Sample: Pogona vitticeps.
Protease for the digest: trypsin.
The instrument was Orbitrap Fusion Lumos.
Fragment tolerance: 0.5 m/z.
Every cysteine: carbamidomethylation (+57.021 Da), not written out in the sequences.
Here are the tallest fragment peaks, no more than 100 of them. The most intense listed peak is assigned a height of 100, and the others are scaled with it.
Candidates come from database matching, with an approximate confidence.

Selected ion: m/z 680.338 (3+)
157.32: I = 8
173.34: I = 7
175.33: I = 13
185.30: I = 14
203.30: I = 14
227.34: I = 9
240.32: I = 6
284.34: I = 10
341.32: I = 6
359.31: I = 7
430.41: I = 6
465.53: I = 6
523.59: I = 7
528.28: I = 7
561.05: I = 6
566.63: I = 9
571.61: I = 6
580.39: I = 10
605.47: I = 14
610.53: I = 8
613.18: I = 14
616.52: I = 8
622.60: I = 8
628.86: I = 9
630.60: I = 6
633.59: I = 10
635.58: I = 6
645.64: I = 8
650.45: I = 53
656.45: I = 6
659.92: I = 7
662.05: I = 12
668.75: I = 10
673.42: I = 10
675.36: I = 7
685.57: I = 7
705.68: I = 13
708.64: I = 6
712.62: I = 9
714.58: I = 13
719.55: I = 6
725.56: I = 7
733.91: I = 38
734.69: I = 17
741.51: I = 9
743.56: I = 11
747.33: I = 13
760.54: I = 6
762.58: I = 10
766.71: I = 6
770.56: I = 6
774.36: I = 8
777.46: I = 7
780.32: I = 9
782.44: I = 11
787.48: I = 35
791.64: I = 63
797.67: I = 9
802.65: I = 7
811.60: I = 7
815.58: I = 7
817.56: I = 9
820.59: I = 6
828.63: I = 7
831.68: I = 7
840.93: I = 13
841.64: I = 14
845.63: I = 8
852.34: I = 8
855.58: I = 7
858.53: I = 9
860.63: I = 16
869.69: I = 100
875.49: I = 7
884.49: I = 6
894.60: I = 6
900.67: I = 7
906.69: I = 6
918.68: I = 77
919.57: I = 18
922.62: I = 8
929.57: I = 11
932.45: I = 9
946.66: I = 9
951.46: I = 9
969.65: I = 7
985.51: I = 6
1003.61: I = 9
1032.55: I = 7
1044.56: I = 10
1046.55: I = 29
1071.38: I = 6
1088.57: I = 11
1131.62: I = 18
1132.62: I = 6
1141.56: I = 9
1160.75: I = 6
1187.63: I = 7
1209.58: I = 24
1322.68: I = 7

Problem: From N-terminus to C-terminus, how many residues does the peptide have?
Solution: 18 residues long.

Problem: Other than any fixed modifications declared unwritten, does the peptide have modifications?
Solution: No, none.

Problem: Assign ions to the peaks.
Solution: y15++ (869.69), y7+ (918.68), y13++ (791.64), y5+ (650.45), y12++ (733.91), y6+ (787.48), y8+ (1046.55), y9+ (1209.58), y7+ isotope (919.57), y15-H2O++ (860.63), b2-H2O+ (185.30), y9++ (605.47), b2+ (203.30), y1+ (175.33), y11++ (705.68), y14++ (840.93), y10++ (662.05), y15+++ (580.39), b3-H2O+ (284.34), y17++ (969.65), b4+ (359.31), y10+ (1322.68), y6-NH3+ (770.56), b7+ (630.60), b4-H2O+ (341.32)

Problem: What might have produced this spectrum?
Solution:
1. TTVGVDGSLYKMHPQYSR [secure]

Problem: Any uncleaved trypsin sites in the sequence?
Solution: Missed cleavage count: 1; located after K11.